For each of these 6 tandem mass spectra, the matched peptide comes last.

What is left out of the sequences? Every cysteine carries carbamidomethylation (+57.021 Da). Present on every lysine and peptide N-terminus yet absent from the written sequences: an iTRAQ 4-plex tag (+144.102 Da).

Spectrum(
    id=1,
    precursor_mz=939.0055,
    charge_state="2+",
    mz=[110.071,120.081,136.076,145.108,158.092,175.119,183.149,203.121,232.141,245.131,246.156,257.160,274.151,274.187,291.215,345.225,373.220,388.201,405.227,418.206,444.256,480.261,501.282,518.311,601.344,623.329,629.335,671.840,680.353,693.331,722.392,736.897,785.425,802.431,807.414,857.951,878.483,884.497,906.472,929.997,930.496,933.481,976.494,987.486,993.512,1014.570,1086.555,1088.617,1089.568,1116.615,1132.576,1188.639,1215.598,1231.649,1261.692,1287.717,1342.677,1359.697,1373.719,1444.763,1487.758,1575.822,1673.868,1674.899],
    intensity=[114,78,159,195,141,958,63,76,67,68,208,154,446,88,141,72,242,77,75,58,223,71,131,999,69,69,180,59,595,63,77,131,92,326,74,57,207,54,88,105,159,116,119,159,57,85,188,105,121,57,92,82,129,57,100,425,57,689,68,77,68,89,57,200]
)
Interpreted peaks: intact tag (145.108), y1-NH3 (158.092), y1 (175.119), LM internal (245.131), a1 (246.156), y2-NH3 (257.160), b1 (274.151), y2 (274.187), a2 (345.225), b2 (373.220), y3-NH3 (388.201), y3 (405.227), b3 (444.256), b4 (501.282), y4 (518.311), a5 (601.344), b5 (629.335), y12-NH3++ (680.353), b7 (785.425), y15++ (802.431), b8 (884.497), prec-H2O++ (929.997), prec-NH3++ (930.496), y8-NH3 (976.494), y8 (993.512), y10-NH3 (1132.576), y11-NH3 (1231.649), b12-NH3 (1342.677), b12 (1359.697), y14-NH3 (1487.758)
Possible identities: {"EVAGQVGVPLQDLMVR + a sodium ion in place of a proton (+21.982 Da) (site open)": "90%"}

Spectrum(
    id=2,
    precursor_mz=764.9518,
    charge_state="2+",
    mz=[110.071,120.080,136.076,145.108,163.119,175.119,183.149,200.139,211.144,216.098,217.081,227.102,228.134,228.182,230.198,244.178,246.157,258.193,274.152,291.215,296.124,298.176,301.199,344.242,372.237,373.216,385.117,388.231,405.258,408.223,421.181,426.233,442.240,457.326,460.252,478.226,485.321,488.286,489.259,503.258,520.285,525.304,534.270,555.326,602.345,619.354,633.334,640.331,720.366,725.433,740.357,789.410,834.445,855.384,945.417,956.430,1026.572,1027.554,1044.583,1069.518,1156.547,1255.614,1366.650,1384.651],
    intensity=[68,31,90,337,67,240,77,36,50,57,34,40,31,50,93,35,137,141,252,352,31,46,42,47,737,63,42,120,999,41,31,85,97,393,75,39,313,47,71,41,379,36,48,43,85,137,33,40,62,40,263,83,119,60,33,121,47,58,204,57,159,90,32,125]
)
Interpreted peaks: intact tag (145.108), IP-CO internal (183.149), NI-CO internal (200.139), IP internal (211.144), SQ internal (216.098), NI internal (228.134), a1 (230.198), b1 (258.193), y1 (291.215), PIS internal (298.176), a2 (344.242), b2 (372.237), y2-NH3 (388.231), y2 (405.258), PISQ internal (426.233), a3 (457.326), b3 (485.321), y3-NH3 (503.258), y3 (520.285), PISQV internal (525.304), y4 (619.354), PISQVN[+0.9840] internal (640.331), y6 (834.445), y8-H2O (1026.572), y8-NH3 (1027.554), y8 (1044.583)
Possible identities: {"LNIPISQVN[+0.9840]NK": "99%"}
Theoretical neutral mass: 1527.8864 Da

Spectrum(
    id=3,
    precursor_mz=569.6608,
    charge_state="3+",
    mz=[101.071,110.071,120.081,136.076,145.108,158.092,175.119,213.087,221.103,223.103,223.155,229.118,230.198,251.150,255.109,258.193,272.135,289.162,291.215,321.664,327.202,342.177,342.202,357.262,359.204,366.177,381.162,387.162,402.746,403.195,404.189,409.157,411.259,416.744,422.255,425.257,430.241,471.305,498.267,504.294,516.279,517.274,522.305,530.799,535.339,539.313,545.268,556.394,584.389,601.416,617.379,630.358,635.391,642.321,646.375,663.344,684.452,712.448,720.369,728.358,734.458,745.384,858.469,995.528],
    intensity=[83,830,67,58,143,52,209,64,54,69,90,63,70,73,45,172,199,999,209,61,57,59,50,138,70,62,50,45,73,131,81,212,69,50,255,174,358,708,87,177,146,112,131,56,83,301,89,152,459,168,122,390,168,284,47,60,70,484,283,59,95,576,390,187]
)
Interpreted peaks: Q immonium (101.071), H immonium (110.071), intact tag (145.108), y1-NH3 (158.092), y1 (175.119), HL-CO internal (223.155), LD internal (229.118), a1 (230.198), HL internal (251.150), b1 (258.193), y2-NH3 (272.135), y2 (289.162), VNL internal (327.202), LDL internal (342.202), b2 (357.262), HLD internal (366.177), y3-NH3 (387.162), y3 (404.189), b6-NH3++ (416.744), b6++ (425.257), b3 (471.305), y8++ (498.267), y4 (517.274), b8-NH3++ (530.799), b8++ (539.313), a4 (556.394), b4 (584.389), y5 (630.358), a5 (684.452), b5 (712.448), y6-NH3 (728.358), y6 (745.384), y7 (858.469), y8 (995.528)
Possible identities: {"LVNLQHLDLLN[+0.9840]NR": "99%"}
Theoretical neutral mass: 1705.9597 Da

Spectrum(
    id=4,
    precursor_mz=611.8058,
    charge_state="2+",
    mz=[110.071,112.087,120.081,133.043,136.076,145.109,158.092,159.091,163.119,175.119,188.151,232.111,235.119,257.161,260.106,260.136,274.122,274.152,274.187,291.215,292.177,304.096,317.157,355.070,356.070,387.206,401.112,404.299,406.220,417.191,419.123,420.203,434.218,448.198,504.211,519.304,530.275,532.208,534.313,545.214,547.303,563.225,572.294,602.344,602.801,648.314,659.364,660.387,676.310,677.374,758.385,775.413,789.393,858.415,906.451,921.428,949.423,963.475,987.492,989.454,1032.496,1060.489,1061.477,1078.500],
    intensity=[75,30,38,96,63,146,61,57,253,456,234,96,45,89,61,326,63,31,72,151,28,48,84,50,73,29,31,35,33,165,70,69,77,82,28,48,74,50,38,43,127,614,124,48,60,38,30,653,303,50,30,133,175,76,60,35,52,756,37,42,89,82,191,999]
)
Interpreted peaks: R-NH3 immonium (112.087), C(cam) immonium (133.043), intact tag (145.109), y1-NH3 (158.092), y1 (175.119), CV-CO internal (232.111), y2-NH3 (257.161), CV internal (260.106), b1 (260.136), LC internal (274.122), y4++ (274.152), y2 (274.187), GMD internal (304.096), b2 (317.157), ILC internal (387.206), y3-NH3 (417.191), a3 (420.203), y3 (434.218), b3 (448.198), y4-NH3 (530.275), b4-H2O (545.214), y4 (547.303), b4 (563.225), prec-H2O++ (602.801), a5 (648.314), y5 (660.387), b5 (676.310), y6-NH3 (758.385), y6 (775.413), b6 (789.393), y7 (906.451), a7 (921.428), b7 (949.423), y8 (963.475)
Possible identities: {"DGMDILCVR": "99%"}
Theoretical neutral mass: 1221.5968 Da

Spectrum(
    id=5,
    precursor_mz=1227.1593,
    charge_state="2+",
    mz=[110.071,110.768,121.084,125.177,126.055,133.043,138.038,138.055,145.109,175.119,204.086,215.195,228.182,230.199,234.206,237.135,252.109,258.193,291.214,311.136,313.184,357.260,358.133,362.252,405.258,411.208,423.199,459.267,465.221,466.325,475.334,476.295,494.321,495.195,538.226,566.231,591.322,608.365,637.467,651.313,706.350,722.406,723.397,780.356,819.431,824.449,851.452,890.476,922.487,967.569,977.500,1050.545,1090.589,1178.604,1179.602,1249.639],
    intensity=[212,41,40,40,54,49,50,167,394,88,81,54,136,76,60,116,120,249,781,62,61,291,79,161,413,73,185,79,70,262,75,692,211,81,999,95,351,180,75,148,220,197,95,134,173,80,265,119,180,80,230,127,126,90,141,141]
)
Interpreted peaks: H immonium (110.071), intact tag (145.109), a1 (230.199), VH internal (237.135), HN internal (252.109), b1 (258.193), y1 (291.214), b2 (357.260), NNE internal (358.133), y2 (405.258), y3-NH3 (459.267), VHNN internal (465.221), a3 (466.325), y3 (476.295), b3 (494.321), HNNE internal (495.195), y4 (591.322), b4 (608.365), y5 (706.350), b5 (722.406), y6 (819.431), b6 (851.452), y7 (890.476), b7 (922.487), y8 (977.500), b8 (1050.545), y9 (1090.589), b9 (1178.604), b9 13C (1179.602), b10 (1249.639)
Possible identities: {"LVHNNEAQQAIISALDDANK picked at isotope +1": "99%"}
Theoretical neutral mass: 2451.2961 Da

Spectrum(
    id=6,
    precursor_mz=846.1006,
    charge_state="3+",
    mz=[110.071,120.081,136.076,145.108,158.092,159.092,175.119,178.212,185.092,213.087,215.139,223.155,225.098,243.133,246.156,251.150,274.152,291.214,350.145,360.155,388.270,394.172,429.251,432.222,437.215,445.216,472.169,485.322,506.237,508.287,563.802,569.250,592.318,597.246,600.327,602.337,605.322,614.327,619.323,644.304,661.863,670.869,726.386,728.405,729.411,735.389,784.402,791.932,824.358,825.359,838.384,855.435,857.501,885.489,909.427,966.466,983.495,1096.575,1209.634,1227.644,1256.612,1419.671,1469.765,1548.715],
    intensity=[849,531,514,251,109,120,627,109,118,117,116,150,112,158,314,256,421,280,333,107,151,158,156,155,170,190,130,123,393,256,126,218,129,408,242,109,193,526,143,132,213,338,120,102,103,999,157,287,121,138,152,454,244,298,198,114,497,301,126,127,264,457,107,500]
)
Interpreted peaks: H immonium (110.071), F immonium (120.081), Y immonium (136.076), intact tag (145.108), PS internal (185.092), PD internal (213.087), TL internal (215.139), HL-CO internal (223.155), LE internal (243.133), a1 (246.156), HL internal (251.150), b1 (274.152), PDH internal (350.145), FPD internal (360.155), y3 (432.222), b10++ (563.802), b4 (602.337), b11-H2O++ (605.322), b11++ (614.327), y5 (644.304), b12-H2O++ (661.863), b12++ (670.869), b13-H2O++ (726.386), b13++ (735.389), b14++ (791.932), a7 (857.501), b7 (885.489), b11-H2O (1209.634), b11 (1227.644), b13 (1469.765)
Possible identities: {"EATRPSVPSGTLELYFPDHLY": "99%"}
Theoretical neutral mass: 2535.2767 Da

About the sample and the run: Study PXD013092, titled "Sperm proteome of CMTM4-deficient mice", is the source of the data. Source organism: Mus musculus. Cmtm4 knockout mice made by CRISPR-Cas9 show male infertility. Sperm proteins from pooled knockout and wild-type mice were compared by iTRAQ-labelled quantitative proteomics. The sample: material: sperm; itraq mix: Cmtm4 knockout and wild type. Proteins were subjected to digestion with trypsin. Data acquired on Q Exactive.